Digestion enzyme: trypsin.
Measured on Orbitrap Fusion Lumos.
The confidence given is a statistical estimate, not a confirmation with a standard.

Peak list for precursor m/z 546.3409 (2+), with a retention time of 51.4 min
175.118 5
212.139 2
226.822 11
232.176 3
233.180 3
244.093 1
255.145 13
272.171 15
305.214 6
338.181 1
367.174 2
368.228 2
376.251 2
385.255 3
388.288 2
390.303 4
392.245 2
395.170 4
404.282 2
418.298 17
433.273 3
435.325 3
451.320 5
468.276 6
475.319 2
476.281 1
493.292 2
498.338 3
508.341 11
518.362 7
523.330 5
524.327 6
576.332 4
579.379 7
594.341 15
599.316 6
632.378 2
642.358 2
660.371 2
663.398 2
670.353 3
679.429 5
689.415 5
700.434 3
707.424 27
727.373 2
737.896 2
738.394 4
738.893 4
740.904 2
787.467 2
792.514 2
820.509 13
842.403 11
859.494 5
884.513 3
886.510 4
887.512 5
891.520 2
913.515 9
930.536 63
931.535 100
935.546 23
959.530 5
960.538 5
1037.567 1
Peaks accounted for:
mz,ion
175.12,y1 +R
272.17,y2 +P
385.26,y3 +I
498.34,y4 +L
700.43,y6 +TT
392.25,b1 +(tmtpro)-S
493.29,b2 +T
594.34,b3 +T
707.42,b4 +L
820.51,b5 +I
255.15,y2-NH3
368.23,y3-NH3
576.33,b3-H2O
689.42,b4-H2O
679.43,a4
792.51,a5
305.21,tag ion
Peptide: (tmtpro)-STTLIPR
Match confidence: 0.50
Runners-up: (tmtpro)-STTIIPR, 0.50
I/L variants: identical fragment masses.
Measured neutral mass: 1090.667 Da